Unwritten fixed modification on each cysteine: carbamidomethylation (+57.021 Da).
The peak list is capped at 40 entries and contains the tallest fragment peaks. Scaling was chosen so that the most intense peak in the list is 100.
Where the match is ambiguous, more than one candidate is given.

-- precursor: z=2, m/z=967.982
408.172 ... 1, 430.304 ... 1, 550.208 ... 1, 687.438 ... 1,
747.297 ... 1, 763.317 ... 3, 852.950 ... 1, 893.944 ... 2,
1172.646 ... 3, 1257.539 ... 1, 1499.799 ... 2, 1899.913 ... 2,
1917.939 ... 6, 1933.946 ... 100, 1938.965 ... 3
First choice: CAGFNNVDLDAAKELGLK
Confidence: good, 90%
PTMs: only the fixed ones
Chemical formula: C83H135N23O28S
Calculated monoisotopic mass: 1933.9568 Da
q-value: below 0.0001
Taxon: Escherichia coli
Precursor neutral mass: 1933.949 Da
Stretches of unproven order: C1-F4, N6-V7, D8-A12, K13-E14, L15-K18
Assignments: 430.304 -> y4, 550.208 -> b5, 687.438 -> y6, 763.317 -> b7, 1172.646 -> y11, 1499.799 -> y14

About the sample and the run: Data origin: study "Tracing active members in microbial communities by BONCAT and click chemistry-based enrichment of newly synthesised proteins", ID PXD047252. The study covers Saccharomyces cerevisiae and Escherichia coli str. K-12 substr. W3110. Sample conditions: extract: newly synthesised protein eluate (amino acid-blocked streptavidin beads). Enzyme used for proteolysis: trypsin. Acquisition was done on Bruker Daltonics timsTOF series.